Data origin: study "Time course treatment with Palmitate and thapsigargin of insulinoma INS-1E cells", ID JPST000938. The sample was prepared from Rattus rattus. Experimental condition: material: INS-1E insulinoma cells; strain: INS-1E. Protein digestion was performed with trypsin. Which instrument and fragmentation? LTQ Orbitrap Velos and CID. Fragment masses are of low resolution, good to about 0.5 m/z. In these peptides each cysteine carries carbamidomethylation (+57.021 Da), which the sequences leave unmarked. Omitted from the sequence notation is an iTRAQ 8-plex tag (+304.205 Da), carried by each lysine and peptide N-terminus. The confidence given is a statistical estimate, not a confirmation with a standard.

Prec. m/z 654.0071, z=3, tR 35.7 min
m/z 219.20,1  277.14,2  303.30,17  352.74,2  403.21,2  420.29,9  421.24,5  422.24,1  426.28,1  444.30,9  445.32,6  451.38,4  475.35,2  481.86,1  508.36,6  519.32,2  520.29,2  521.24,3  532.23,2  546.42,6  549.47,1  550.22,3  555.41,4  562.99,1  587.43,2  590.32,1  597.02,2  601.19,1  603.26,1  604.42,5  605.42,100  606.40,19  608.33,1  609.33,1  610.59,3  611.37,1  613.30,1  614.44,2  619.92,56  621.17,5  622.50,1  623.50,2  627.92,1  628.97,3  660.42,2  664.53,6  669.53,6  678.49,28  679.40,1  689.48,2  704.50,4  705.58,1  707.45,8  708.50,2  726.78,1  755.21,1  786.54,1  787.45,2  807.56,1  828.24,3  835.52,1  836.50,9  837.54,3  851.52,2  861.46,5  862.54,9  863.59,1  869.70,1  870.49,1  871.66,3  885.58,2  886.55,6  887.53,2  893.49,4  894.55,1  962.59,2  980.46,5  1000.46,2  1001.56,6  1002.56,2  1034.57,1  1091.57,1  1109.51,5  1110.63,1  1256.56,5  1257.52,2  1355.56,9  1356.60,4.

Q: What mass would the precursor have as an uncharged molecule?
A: 1958.999 Da, the result of (m/z minus 1.00728) times 3.

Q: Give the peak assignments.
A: y3++ (303.30); y4++ (352.74); b1+ (420.29); y1+ (451.38); y2+ (508.36); b2+ (521.24); b8-H2O++ (546.42); b8++ (555.41); y3-H2O+ (587.43); y3+ (605.42); y3+ iso1 (606.40); b9-H2O++ (619.92); b9++ (628.97); b10++ (678.49); b4-H2O+ (689.48); y4+ (704.50); y4+ iso1 (705.58); b4+ (707.45); b4+ iso1 (708.50); b5+ (836.50); b5+ iso1 (837.54); y5+ (851.52); b6+ (893.49); b6+ iso1 (894.55); b8+ (1109.51); b8+ iso1 (1110.63); b9+ (1256.56); b9+ iso1 (1257.52); b10+ (1355.56); b10+ iso1 (1356.60)

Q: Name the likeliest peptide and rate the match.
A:
- DTSVEGSEM[Oxidation]VPGK (prob. 0.99)